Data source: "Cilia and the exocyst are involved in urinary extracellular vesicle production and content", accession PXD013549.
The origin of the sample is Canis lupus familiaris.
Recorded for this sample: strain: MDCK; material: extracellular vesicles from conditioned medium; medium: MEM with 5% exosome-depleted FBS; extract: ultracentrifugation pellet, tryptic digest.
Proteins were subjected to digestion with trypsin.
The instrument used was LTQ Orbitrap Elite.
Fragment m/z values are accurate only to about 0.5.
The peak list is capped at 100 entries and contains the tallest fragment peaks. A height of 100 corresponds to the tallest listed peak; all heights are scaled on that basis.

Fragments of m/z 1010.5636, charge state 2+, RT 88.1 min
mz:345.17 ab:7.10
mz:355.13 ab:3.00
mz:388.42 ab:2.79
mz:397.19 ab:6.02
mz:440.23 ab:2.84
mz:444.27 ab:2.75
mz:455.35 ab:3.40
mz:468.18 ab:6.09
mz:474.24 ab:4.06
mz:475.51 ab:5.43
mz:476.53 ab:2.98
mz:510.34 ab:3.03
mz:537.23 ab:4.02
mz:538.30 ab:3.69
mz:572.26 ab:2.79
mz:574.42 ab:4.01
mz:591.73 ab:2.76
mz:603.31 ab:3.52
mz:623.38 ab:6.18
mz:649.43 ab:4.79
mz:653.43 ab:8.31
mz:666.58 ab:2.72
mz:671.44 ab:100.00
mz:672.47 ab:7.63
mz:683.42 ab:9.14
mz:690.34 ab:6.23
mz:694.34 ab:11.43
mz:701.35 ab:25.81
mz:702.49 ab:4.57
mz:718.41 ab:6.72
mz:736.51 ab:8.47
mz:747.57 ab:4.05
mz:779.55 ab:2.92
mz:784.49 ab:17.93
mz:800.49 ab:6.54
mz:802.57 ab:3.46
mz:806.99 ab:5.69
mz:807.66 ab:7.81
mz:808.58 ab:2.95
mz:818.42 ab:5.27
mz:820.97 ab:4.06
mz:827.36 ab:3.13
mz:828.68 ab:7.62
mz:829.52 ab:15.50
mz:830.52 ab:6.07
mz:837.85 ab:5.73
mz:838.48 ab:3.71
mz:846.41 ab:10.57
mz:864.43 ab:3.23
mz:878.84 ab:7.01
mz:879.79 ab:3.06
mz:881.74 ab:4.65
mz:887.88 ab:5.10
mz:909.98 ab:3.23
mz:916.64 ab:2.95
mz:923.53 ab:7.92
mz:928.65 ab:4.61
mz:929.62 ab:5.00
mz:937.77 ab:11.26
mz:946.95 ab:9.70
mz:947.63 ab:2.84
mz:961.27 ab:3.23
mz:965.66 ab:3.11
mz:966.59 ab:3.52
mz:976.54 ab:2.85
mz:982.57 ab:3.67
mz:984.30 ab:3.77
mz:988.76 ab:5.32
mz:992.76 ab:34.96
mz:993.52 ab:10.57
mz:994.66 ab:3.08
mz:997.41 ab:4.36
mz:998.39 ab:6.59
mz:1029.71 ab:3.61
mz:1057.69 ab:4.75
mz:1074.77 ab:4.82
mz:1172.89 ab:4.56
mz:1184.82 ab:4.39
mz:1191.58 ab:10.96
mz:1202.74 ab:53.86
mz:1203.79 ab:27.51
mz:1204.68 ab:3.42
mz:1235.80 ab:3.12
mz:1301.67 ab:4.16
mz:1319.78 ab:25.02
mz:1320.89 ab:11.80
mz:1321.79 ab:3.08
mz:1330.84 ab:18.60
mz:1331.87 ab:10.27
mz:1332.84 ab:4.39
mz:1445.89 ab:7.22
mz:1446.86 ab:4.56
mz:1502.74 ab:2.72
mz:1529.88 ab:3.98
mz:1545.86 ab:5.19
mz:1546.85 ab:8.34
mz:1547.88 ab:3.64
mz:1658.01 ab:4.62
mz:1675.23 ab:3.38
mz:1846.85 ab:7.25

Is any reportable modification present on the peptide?
No, none.

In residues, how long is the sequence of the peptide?
The peptide is 17 residues long.

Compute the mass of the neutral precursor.
2019.113 Da, where the mass equals 2 times (m/z − 1.00728).

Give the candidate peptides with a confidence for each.
VFVQTDKPIYKPEQTVK
Confidence: 0.99

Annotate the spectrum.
{"b4": 474.24, "y6-H2O": 683.42, "b6": 690.34, "y6": 701.35, "y6+i": 702.49, "b7-H2O": 800.49, "b7": 818.42, "y7": 829.52, "y7+i": 830.52, "b16^2": 937.77, "y8": 992.76, "b10": 1191.58, "y10": 1202.74, "y10+i": 1203.79, "b11-H2O": 1301.67, "b11": 1319.78, "b11+i": 1320.89, "y11": 1330.84, "y11+i": 1331.87, "y12": 1445.89, "y12+i": 1446.86, "y13-NH3": 1529.88, "b13": 1545.86, "y13": 1546.85, "y13+i": 1547.88, "y14-NH3": 1658.01}

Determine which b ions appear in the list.
b4, b6, b7, b10, b11, b13 and b16.